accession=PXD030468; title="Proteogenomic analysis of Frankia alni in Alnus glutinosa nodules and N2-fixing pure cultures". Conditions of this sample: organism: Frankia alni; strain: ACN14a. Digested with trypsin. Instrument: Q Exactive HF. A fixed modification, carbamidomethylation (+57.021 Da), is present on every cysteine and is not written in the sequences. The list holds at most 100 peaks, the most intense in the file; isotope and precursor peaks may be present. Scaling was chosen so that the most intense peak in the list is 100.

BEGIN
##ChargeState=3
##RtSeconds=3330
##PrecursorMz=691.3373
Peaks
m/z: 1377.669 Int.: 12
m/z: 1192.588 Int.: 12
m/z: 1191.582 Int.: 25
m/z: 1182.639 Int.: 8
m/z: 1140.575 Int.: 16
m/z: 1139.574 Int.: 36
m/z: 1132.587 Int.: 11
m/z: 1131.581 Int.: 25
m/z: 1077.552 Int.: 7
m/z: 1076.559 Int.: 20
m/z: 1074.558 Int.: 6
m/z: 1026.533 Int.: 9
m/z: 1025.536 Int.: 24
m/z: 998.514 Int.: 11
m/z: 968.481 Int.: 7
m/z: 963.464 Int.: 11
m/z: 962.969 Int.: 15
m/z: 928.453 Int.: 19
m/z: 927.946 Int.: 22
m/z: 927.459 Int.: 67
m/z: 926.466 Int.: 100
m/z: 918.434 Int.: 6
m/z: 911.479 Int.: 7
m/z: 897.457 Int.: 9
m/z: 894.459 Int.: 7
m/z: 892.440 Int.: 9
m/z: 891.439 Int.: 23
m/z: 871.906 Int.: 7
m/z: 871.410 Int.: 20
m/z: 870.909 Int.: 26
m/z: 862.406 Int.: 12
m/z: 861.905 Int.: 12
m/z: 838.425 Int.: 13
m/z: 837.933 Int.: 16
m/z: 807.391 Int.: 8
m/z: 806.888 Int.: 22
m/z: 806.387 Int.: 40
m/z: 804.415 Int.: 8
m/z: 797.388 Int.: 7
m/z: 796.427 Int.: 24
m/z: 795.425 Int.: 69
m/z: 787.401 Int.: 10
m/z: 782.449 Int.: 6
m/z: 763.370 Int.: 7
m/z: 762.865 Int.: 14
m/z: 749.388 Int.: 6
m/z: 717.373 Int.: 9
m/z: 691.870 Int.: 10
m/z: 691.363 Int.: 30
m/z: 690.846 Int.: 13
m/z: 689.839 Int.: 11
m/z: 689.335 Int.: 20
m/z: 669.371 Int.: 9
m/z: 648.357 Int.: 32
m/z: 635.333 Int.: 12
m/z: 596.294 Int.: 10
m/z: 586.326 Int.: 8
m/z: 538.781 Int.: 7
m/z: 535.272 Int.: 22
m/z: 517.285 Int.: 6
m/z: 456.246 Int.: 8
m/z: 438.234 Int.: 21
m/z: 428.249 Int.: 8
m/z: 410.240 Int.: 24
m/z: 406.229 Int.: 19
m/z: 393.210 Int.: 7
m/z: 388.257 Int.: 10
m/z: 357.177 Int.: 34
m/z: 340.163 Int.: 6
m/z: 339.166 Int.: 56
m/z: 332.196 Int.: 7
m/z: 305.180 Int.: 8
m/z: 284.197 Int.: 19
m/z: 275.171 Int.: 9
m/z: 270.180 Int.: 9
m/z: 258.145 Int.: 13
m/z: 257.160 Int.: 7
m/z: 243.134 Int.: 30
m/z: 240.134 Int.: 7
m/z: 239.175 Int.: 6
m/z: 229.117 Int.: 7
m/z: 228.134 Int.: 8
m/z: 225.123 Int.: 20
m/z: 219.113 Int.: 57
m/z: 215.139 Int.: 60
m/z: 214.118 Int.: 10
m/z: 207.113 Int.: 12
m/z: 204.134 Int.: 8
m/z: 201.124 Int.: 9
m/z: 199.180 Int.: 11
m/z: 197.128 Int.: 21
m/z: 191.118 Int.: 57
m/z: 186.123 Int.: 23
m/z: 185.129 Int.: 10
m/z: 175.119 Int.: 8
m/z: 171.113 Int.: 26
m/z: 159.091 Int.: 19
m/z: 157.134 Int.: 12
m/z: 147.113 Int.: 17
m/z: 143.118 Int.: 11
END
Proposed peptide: none found